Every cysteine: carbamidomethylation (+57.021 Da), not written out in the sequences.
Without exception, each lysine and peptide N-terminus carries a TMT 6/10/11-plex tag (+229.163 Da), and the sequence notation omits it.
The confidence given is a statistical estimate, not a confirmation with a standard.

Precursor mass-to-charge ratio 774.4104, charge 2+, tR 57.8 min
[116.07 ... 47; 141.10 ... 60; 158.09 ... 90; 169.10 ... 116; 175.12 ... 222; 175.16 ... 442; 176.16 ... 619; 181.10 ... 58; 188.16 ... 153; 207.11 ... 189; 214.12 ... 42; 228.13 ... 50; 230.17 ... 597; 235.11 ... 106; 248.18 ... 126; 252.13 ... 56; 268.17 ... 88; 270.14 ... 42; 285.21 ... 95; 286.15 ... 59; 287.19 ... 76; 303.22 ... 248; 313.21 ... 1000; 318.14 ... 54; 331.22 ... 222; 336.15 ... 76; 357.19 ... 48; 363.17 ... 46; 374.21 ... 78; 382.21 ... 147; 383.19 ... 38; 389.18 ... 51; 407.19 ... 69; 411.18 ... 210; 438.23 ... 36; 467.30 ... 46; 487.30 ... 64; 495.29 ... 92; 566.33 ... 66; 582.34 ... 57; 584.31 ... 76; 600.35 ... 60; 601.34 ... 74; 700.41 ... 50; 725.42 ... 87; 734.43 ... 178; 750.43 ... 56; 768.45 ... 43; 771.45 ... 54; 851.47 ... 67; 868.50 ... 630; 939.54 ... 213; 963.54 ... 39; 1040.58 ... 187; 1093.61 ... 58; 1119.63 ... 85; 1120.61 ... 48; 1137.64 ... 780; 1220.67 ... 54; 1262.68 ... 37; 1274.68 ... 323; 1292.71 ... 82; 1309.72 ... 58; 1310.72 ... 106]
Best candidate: T(ph)PTAPAVNLAGAR
Est. probability: 0.99
Modifications: phosphorylation on T1
Calculated mass: 1546.8071 Da
Share of listed intensity explained: 47%
Bond coverage: 10 of 12
Protein match: Serine/arginine repetitive matrix protein 2 (SRRM2, Q9UQ35)
Organism: Homo sapiens
Observed mass: 1546.806 Da
Peak annotations: 175.12 [y1 +R], 374.21 [y4 +AGA], 487.30 [y5 +L], 601.34 [y6 +N], 700.41 [y7 +V], 771.45 [y8 +A], 868.50 [y9 +P], 939.54 [y10 +A], 1040.58 [y11 +T], 1137.64 [y12 +P], 411.18 [b1 +T(ph)], 158.09 [y1-NH3], 286.15 [y3-NH3], 357.19 [y4-NH3], 584.31 [y6-NH3], 851.47 [y9-NH3], 1119.63 [y12-H2O], 1120.61 [y12-NH3], 582.34 [b4-H3PO4], 750.43 [b6-H3PO4], 963.54 [b8-H3PO4], 383.19 [a1], 725.42 [precursor-H3PO4++], 252.13 [int(PTA-H2O)], 268.17 [int(PAV)], 270.14 [int(PTA)], 382.21 [int(PAVN)], 438.23 [int(PTAPA)], 495.29 [int(PAVNL)], 566.33 [int(PAVNLA)], 230.17 [tag ion]

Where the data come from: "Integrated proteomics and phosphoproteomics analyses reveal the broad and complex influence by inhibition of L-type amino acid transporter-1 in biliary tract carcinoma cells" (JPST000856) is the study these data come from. Source organism: Homo sapiens. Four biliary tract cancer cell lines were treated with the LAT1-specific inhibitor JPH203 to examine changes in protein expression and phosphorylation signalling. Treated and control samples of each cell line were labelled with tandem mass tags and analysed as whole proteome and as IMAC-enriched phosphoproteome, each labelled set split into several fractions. Conditions of this sample: strain: KKU-213; material: biliary tract cancer cells; extract: IMAC phosphopeptide enrichment. The protein sample was treated with trypsin for digestion. Spectrometer: Q Exactive.